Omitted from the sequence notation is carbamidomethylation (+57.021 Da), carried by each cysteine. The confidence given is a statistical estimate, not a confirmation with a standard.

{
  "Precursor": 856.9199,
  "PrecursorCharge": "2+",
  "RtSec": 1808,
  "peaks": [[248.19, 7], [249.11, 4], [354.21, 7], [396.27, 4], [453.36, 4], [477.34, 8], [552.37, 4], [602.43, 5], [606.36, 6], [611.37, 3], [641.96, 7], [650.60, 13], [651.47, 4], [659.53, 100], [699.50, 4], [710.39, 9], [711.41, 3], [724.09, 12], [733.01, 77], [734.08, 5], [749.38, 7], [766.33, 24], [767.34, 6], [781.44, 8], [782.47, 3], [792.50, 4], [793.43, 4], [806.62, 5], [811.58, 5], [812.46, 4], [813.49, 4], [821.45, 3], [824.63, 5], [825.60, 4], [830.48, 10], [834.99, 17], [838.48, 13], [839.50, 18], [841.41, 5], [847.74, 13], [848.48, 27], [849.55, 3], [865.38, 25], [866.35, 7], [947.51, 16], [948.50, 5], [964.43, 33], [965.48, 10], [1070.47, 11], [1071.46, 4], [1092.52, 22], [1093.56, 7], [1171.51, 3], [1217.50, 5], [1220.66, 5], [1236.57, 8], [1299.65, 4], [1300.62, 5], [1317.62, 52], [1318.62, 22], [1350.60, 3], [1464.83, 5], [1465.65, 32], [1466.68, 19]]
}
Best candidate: TFFPQKVVCENDTK - almost certain, 99%
Modifications: only the fixed ones; Calculated monoisotopic mass: 1711.8240 Da; Precursor mass error: +0.8 ppm; Share of listed intensity explained: 77%; Cleavages seen: 12 of 13; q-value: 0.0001; Observed mass: 1711.825 Da
Marked peaks:
248.19: y2
249.11: b2
396.27: b3
477.34: y4
606.36: y5
650.60: y11-H2O++
659.53: y11++
724.09: y12-H2O++
733.01: y12++
749.38: b6
766.33: y6
767.34: y6 13C
806.62: y13++
830.48: b7-H2O
847.74: precursor-H2O++
848.48: b7
849.55: b7 13C
865.38: y7
866.35: y7 13C
947.51: b8
948.50: b8 13C
964.43: y8
965.48: y8 13C
1092.52: y9
1093.56: y9 13C
1220.66: y10
1236.57: b10
1299.65: y11-H2O
1300.62: y11-NH3
1317.62: y11
1318.62: y11 13C
1350.60: b11
1464.83: y12
1465.65: b12
1466.68: b12 13C

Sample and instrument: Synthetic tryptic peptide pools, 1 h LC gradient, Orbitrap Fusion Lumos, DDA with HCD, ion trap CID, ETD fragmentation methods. Experimental condition: run type: standard; material: synthetic tryptic peptide pool. The method of fragmentation was CID. Expect fragment mass errors of up to 0.5 m/z. Origin: chemical peptide synthesis.